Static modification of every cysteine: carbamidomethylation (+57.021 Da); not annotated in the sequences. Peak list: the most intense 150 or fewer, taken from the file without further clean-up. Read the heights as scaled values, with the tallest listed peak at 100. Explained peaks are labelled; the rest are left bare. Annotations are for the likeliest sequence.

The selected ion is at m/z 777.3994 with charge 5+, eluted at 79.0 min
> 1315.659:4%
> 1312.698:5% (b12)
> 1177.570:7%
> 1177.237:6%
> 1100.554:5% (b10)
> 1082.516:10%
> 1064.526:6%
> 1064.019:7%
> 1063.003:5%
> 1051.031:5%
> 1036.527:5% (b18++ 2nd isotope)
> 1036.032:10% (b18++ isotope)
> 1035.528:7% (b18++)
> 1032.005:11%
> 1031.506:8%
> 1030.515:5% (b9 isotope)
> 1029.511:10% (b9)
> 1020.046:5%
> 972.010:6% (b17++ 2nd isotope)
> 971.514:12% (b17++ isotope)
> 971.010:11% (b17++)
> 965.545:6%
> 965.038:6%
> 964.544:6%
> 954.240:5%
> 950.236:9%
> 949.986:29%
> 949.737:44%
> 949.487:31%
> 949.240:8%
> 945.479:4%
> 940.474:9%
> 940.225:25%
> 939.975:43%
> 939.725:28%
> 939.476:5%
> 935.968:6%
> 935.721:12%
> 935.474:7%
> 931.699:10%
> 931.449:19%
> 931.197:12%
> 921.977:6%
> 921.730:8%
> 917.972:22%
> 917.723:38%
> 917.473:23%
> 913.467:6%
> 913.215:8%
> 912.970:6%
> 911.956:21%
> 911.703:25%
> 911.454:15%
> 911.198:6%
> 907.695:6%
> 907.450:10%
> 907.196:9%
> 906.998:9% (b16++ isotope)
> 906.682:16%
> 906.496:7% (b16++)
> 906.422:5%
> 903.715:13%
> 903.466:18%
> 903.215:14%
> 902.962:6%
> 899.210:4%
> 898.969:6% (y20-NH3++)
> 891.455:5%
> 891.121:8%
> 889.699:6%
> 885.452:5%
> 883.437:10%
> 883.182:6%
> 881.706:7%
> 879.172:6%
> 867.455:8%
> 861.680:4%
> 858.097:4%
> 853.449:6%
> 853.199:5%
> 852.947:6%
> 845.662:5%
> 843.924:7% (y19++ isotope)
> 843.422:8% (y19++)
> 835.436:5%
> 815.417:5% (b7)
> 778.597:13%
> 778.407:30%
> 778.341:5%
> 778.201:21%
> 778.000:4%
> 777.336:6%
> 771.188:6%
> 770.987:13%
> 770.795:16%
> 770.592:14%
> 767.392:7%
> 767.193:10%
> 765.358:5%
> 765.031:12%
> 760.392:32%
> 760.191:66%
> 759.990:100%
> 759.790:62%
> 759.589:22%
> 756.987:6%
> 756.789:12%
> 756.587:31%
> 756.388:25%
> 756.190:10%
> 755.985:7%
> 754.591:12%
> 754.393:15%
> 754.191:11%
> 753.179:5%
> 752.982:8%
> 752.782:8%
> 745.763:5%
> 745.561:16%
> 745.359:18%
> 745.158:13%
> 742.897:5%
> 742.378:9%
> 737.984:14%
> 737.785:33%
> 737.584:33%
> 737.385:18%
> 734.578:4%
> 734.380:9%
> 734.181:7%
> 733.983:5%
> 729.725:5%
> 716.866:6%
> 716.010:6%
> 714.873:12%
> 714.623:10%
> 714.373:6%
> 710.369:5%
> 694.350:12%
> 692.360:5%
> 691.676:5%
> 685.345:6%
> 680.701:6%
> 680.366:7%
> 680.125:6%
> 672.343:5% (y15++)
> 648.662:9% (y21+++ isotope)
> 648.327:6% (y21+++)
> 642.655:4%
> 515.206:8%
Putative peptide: KLLSDEEVDALVKEIEEEKAAAEAAKRGGQQAGGSGQA
Confidence: tentative, 60%
Could also be: another sequence or form (tentative, 40%)
Measured neutral mass: 3881.961 Da

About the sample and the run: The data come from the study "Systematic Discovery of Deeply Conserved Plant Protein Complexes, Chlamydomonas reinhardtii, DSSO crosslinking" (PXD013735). The material is from Chlamydomonas reinhardtii. Conditions of this sample: run type: fraction series; strain: UTEX 90; material: whole-cell native extract; treatment: DSSO crosslinking (0.5 mM, 1 hour); extract: size exclusion chromatography fraction of native extract; fraction: SEC fraction 15. Proteolytic enzyme: chymotrypsin. Measured on Orbitrap Fusion Lumos (CID).